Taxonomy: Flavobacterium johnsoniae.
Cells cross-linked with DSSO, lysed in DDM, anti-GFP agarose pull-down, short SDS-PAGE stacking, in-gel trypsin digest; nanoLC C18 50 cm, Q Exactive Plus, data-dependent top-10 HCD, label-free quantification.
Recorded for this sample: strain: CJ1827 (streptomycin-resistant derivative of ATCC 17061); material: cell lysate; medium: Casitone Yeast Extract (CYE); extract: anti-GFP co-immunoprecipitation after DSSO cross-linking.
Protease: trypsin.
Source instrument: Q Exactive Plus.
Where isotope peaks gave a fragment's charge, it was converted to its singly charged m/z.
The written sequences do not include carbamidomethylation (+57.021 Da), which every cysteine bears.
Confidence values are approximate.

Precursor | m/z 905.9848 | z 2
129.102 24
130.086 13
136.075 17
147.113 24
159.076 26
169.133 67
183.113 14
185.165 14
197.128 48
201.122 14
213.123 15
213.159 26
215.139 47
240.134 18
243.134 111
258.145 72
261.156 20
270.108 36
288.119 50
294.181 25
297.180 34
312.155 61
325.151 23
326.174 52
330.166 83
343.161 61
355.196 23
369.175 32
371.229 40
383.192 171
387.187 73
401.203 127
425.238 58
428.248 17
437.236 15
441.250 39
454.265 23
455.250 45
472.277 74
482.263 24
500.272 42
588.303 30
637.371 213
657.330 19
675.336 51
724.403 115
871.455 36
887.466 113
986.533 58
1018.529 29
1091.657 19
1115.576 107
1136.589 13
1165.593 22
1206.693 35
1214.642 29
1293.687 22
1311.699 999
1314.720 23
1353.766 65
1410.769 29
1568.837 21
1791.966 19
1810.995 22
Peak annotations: 147.113 y1 +K; 294.181 y2 +F; 441.250 y3 +F; 637.371 y5 +PV; 724.403 y6 +S; 887.466 y7 +Y; 986.533 y8 +V; 1115.576 y9 +E; 1214.642 y10 +V; 1311.699 y11 +P; 1410.769 y12 +V; 1568.837 y14 +SA; 243.134 b2 +LE; 330.166 b3 +S; 401.203 b4 +A; 500.272 b5 +V; 129.102 y1-H2O; 130.086 y1-NH3; 1293.687 y11-H2O; 312.155 b3-H2O; 383.192 b4-H2O; 482.263 b5-H2O; 215.139 a2; 472.277 a5; 159.076 SA internal; 169.133 VP-CO internal; 197.128 VP internal; 240.134 SAV-H2O internal; 258.145 SAV internal; 270.108 ESA-H2O internal; 288.119 ESA internal; 326.174 PVE internal; 355.196 SAVP internal; 387.187 ESAV internal; 425.238 VPVE internal; 588.303 PVEVY internal; 675.336 PVEVYS internal; 136.075 Y immonium
Rank 1: LESAVPVEVYSPVFFK
Chance of being right: 99%
Formula: C88H131N17O24; Monoisotopic mass: 1809.9553 Da; Explained intensity: 82%; Bonds covered: 13 of 15; Source protein: TonB-dependent receptor, plug (Fjoh_0928, A5FLE9); Position in protein: 116-131; Taxon: Flavobacterium johnsoniae; Observed mass: 1809.955 Da; Order not shown by the fragments: L1-E2, P12-V13